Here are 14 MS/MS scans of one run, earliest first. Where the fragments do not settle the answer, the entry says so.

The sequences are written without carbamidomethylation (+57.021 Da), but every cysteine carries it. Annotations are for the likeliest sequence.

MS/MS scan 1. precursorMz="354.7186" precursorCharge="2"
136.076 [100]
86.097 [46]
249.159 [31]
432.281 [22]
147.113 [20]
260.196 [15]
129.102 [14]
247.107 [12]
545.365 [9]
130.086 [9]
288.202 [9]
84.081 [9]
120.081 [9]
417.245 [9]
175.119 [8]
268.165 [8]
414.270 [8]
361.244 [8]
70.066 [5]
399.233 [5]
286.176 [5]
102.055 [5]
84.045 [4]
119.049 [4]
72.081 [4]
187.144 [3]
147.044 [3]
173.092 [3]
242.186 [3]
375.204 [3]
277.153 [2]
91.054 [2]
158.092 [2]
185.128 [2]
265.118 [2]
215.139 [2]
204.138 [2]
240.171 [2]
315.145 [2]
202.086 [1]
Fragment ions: no ion series assigned
What it could be: no peptide assigned

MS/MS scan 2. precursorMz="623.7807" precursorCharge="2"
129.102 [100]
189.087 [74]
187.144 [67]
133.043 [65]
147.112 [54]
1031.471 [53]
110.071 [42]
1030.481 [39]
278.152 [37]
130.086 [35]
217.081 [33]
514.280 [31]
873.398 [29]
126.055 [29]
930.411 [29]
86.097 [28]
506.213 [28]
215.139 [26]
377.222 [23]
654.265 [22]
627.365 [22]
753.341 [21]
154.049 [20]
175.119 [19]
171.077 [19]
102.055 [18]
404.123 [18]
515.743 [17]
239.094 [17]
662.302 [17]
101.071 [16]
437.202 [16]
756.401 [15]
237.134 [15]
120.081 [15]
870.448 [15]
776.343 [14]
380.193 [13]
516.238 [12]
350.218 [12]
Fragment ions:
129.102 y1-H2O
189.087 a2
133.043 imm. C(cam)
147.112 y1
110.071 imm. H
1030.481 y8
278.152 y2
130.086 y1-NH3
217.081 b2
514.280 y4
86.097 imm. L/I
377.222 y3
627.365 y5
102.055 imm. E
404.123 internal-ECN
515.743 y8++
756.401 y6
870.448 y7
380.193 internal-ELH
350.218 internal-LHV
What it could be:
#1 SECNELHVMK, probability 99%
Modifications: only the fixed ones | Chemical formula: C50H83N15O18S2 | Intensity explained: 59% | Cleavages seen: 8 of 9 | Species: Mytilus edulis

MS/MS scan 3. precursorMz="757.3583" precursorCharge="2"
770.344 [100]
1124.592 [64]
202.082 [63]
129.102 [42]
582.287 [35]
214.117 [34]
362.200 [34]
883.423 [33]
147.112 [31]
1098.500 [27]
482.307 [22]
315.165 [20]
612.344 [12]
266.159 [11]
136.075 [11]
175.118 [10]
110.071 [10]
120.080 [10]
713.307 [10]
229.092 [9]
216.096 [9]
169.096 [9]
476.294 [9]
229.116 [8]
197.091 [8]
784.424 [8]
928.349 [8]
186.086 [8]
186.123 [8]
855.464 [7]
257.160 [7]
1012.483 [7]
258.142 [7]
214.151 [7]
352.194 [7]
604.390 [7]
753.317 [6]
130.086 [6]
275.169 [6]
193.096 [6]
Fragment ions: no ion series assigned
What it could be: no reliable match

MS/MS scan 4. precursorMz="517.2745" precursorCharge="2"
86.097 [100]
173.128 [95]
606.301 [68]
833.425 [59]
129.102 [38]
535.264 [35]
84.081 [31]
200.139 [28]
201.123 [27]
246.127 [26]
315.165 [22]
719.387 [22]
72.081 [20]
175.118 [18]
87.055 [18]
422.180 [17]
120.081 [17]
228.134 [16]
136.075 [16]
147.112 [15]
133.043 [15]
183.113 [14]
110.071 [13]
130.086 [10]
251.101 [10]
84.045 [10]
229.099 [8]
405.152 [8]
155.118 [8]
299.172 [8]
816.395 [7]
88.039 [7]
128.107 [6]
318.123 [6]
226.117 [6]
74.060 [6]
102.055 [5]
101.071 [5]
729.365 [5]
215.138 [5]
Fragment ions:
86.097 imm. L/I
173.128 a2
606.301 y5
833.425 y7
535.264 y4
200.139 internal-IN-CO
201.123 b2
315.165 b3
719.387 y6
175.118 y1
87.055 imm. N
422.180 y3
228.134 internal-IN
133.043 imm. C(cam)
183.113 b2-H2O
405.152 y3-NH3
299.172 internal-NLA
816.395 y7-NH3
318.123 y2-NH3
What it could be:
#1 SINLALSCR, probability 99%
Modifications: only the fixed ones | Chemical formula: C42H76N14O14S | Intensity explained: 69% | Cleavages seen: 6 of 8 | Species: Mytilus edulis

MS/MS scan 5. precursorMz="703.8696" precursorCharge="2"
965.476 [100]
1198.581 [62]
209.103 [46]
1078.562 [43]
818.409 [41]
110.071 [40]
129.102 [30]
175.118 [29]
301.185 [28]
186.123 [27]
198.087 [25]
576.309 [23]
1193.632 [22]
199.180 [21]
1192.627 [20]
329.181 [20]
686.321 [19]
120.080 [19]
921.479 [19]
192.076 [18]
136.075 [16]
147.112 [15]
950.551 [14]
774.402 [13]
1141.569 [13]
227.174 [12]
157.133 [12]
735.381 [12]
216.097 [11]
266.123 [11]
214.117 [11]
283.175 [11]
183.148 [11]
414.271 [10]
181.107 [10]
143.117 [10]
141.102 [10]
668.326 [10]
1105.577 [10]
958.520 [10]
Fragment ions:
965.476 y8
1078.562 y9
129.102 y1-H2O
301.185 a3
329.181 b3
147.112 y1
What it could be:
#1 LQSLMVVSECIK, probability 50%

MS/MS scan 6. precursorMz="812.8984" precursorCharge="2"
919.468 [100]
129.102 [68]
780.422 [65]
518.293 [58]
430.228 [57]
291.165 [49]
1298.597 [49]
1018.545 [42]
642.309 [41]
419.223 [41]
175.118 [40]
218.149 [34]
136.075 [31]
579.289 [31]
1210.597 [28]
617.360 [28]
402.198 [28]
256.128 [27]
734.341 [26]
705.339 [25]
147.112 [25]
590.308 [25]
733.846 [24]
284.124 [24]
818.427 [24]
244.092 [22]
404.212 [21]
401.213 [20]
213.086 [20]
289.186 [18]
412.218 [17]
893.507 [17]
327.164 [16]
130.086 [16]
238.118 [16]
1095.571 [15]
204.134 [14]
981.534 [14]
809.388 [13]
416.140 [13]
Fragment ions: no ion series assigned
What it could be: no peptide assigned

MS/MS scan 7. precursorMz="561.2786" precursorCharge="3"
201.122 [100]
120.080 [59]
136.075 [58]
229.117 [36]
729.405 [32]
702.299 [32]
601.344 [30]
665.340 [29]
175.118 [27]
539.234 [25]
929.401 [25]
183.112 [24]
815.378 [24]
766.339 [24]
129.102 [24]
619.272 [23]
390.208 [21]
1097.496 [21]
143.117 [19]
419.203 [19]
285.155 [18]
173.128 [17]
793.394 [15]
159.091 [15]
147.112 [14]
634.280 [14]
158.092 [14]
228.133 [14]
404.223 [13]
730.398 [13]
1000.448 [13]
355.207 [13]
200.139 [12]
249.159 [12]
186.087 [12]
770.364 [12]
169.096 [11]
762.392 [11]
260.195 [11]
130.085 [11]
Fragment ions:
120.080 imm. F
175.118 y1
143.117 a2
793.394 y6
158.092 y1-NH3
404.223 y3
What it could be:
#1 AVVAQFDASEM(ox)ITQR, probability 60%

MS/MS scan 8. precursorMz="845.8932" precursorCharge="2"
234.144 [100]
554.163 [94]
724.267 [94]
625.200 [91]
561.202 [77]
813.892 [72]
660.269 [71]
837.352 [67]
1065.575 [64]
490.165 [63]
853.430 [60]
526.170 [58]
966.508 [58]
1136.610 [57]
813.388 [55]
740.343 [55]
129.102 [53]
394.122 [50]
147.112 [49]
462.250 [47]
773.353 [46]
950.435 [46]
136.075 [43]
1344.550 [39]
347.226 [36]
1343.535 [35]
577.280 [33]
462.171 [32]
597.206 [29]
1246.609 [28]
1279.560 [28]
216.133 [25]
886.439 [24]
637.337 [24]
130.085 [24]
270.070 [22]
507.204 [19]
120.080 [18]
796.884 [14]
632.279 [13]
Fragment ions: no ion series assigned
What it could be: unknown

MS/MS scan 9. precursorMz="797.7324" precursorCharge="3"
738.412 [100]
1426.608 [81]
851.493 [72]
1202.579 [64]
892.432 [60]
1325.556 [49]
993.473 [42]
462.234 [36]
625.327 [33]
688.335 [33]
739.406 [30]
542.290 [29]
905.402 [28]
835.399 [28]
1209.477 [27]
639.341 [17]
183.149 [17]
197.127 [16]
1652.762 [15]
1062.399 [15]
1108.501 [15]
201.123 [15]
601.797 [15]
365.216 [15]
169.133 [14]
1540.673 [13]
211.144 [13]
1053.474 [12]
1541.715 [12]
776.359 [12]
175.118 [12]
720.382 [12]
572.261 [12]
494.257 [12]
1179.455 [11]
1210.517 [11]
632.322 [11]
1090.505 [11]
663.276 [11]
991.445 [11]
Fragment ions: no ion series assigned
What it could be: no peptide assigned

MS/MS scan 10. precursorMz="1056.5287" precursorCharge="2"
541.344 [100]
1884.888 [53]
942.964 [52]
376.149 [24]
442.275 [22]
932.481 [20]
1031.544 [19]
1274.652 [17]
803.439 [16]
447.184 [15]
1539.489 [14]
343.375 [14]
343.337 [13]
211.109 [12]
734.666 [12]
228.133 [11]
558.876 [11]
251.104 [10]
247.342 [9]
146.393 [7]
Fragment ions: no ion series assigned
What it could be: no peptide assigned

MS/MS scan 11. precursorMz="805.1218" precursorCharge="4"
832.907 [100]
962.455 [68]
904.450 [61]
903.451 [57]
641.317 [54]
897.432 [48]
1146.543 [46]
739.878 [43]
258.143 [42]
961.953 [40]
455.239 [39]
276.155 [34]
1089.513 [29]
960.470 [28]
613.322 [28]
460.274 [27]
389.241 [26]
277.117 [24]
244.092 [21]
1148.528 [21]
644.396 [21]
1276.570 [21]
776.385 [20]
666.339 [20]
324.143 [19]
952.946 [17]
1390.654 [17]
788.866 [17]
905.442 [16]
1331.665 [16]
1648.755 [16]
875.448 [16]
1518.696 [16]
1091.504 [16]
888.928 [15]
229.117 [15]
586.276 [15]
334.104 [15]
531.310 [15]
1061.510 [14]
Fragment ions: no ion series assigned
What it could be: no reliable match

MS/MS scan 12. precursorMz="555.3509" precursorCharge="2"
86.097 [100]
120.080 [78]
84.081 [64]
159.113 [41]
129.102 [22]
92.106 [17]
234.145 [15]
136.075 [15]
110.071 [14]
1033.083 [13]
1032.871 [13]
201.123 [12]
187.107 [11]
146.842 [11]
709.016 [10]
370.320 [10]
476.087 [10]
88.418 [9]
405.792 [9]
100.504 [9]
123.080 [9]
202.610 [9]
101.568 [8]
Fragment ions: no ion series assigned
What it could be: not identified

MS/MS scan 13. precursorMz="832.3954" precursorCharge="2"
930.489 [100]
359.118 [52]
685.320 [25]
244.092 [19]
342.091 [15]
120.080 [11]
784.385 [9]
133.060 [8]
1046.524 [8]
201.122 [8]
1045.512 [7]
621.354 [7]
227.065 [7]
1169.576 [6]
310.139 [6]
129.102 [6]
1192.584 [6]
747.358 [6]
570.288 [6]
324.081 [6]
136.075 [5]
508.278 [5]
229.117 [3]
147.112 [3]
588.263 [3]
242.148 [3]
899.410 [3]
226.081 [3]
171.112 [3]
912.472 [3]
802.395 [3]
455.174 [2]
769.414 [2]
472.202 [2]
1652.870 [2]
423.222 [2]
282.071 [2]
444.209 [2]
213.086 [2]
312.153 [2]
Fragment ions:
930.489 y8
359.118 b3
685.320 internal-PPDLFD
244.092 b2
342.091 b3-NH3
120.080 imm. F
1046.524 y9 M+1
201.122 internal-DL-CO
1045.512 y9
621.354 y5
227.065 b2-NH3
310.139 internal-DPP
129.102 y1-H2O
1192.584 y10
570.288 internal-PPDLF
508.278 y4
229.117 internal-DL
147.112 y1
588.263 internal-PDLFD
226.081 b2-H2O
912.472 y8-H2O
455.174 b4-NH3
472.202 b4
423.222 internal-PPDL
444.209 a4
213.086 internal-DP
What it could be:
#1 DQDLFDPPDLFDVK, probability 99%
Modifications: none | Chemical formula: C76H110N16O26 | Intensity explained: 84% | Cleavages seen: 8 of 13

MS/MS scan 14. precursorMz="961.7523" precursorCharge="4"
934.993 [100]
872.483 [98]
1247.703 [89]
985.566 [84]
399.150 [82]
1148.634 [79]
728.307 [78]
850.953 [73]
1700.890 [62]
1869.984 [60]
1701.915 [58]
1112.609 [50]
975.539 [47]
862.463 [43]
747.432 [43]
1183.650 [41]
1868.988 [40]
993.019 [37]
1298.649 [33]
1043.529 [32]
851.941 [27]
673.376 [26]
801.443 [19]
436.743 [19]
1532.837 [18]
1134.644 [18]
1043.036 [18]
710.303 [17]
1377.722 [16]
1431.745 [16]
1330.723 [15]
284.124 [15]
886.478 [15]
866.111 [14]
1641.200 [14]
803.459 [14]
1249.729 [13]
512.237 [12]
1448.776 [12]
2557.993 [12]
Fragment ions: no ion series assigned
What it could be: not identified

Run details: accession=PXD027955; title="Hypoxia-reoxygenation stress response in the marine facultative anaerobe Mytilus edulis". Sample from Mytilus edulis. Conditions of this sample: material: digestive gland mitochondria; extract: phosphoprotein enrichment; treatment: hypoxia-reoxygenation (10 min anoxia, 15 min reoxygenation). Proteolysis: trypsin. Data were collected on Q Exactive.